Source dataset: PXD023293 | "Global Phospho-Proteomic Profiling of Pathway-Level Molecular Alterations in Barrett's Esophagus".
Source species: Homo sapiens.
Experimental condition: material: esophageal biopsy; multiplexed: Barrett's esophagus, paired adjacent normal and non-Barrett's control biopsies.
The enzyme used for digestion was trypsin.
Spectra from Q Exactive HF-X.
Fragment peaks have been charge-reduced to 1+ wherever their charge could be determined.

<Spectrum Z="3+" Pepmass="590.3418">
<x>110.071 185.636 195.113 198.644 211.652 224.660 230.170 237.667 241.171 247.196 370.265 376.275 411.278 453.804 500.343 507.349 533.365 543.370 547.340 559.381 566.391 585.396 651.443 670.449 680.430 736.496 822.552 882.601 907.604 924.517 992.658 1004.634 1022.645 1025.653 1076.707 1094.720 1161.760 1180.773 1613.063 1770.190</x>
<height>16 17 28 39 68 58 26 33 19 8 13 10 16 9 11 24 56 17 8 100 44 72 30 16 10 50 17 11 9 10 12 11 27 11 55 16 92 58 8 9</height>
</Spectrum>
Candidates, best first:
* [TMT6plex]-TVLHQDWLNGK[TMT6plex] (confidence 0.45)
Annotation:
- 230.170: whole tag
- 543.370: b3
- 110.071: immonium H
- 376.275: y1
- 680.430: b4
- 547.340: y3